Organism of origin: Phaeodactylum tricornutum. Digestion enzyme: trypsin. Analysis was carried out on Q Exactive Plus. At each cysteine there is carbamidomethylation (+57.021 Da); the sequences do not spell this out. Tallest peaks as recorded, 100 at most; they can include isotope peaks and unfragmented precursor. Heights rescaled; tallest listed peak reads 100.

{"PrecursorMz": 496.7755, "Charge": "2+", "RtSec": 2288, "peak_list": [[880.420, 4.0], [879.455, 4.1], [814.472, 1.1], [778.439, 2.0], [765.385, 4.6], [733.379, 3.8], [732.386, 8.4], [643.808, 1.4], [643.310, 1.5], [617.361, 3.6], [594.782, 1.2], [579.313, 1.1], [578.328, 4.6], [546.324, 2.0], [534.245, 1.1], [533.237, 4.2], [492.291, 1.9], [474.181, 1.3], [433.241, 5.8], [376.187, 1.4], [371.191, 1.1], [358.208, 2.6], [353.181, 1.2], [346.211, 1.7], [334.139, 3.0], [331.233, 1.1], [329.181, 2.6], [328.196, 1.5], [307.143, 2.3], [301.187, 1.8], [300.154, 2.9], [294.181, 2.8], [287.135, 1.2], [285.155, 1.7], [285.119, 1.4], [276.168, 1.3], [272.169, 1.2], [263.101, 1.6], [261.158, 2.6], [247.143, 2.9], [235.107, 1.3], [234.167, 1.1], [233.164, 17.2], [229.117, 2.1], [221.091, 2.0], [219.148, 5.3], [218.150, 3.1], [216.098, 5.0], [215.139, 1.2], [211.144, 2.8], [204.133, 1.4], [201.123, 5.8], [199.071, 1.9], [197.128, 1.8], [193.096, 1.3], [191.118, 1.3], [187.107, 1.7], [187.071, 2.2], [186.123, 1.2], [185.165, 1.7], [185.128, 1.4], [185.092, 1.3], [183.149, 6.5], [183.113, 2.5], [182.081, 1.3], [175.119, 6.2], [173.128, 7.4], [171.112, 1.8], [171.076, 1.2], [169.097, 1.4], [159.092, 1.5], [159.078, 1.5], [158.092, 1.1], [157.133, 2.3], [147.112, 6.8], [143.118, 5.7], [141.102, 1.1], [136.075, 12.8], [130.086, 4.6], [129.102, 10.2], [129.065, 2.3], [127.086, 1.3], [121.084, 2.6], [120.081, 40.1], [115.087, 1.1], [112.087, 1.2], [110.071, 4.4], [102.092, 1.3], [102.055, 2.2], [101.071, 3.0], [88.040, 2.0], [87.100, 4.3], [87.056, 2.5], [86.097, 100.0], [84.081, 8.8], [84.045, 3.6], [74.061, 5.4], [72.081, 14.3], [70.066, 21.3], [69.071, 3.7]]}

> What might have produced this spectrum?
{"IFDALSQAK": "high, 99%"}

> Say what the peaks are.
y1 147.112 | y2 218.150 | y3 346.211 | y4 433.241 | y5 546.324 | y6 617.361 | y7 732.386 | y8 879.455 | b2 261.158 | b3 376.187 | y1-18 129.102 | y1-17 130.086 | y2-17 201.123 | y3-18 328.196 | y3-17 329.181 | a2 233.164 | int AL-28 157.133 | int DA-28 159.078 | int AL 185.128 | int DA 187.071 | int SQ 216.098 | int FD-28 235.107 | int FD 263.101 | int SQA 287.135 | int DAL 300.154 | int FDA 334.139 | Q-17 immonium 84.045 | K-17 immonium 84.081 | L/I immonium 86.097 | D immonium 88.040 | Q immonium 101.071 | F immonium 120.081 | L/I immonium M+1 87.100 | F immonium M+1 121.084 | a2 M+1 234.167

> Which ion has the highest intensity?
mz=86.097; ion=L/I immonium; description=the immonium ion of leucine or isoleucine

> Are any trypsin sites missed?
No missed sites.

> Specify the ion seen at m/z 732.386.
The peak at m/z 732.386 belongs to y7, i.e. the last 7 residues (DALSQAK), charge 1+.

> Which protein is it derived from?
J domain-containing protein (PHATRDRAFT_43133, B7FQR3), residues 464 to 472.